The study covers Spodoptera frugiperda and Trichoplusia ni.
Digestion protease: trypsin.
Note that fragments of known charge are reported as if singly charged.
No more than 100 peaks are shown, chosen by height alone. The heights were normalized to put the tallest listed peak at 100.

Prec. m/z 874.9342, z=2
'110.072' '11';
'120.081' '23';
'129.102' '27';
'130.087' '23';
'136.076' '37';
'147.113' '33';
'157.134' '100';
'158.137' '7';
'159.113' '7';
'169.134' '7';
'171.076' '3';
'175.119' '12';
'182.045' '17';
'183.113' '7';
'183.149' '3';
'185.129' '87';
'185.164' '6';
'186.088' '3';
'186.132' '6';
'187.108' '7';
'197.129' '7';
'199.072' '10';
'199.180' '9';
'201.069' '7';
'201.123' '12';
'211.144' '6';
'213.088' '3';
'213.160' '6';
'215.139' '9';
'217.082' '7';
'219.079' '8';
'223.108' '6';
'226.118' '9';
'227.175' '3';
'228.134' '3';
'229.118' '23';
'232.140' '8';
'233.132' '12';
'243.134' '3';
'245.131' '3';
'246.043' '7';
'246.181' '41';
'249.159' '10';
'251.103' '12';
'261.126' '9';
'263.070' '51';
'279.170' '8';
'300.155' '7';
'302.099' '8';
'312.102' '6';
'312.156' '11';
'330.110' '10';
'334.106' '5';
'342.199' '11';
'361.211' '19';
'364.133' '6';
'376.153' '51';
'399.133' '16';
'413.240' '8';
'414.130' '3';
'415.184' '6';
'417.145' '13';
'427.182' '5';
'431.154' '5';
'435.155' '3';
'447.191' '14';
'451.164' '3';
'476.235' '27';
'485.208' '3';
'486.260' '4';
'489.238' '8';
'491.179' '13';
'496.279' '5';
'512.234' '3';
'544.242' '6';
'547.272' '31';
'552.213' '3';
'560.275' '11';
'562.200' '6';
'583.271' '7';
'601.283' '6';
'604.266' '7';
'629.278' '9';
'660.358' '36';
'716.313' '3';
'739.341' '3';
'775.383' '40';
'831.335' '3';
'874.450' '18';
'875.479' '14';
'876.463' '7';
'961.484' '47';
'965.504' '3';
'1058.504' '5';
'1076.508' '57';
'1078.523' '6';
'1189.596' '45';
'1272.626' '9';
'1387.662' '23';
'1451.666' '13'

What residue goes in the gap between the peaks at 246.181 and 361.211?
The separation is 115.030, consistent with aspartate (D) at residue mass 115.027.

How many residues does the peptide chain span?
Residue count: 16.

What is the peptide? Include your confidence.
#1 AIIDM(ox)LDSVDLADDVK | 0.99

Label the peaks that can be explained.
y1-H2O = 129.102; y1-NH3 = 130.087; y1 = 147.113; a2 = 157.134; a2 M+1 = 158.137; internal-SV-CO = 159.113; b2 = 185.129; b2 M+1 = 186.132; internal-SV = 187.108; internal-II-CO = 199.180; internal-ID-CO = 201.123; internal-II = 227.175; internal-ID = 229.118; internal-M(ox)L-CO = 233.132; y2 = 246.181; internal-M(ox)L = 261.126; internal-DM(ox) = 263.070; internal-DLA = 300.155; internal-ADD = 302.099; y3 = 361.211; internal-IDM(ox) = 376.153; b4 = 413.240; internal-DLAD = 415.184; y4 = 476.235; internal-IIDM(ox) = 489.238; internal-DM(ox)LD = 491.179; b5-CH4SO = 496.279; y5 = 547.272; b5 = 560.275; y6 = 660.358; y7 = 775.383; y9 = 961.484; y10-H2O = 1058.504; y10 = 1076.508; y11 = 1189.596; y12-CH4SO = 1272.626; y13-CH4SO = 1387.662; y13 = 1451.666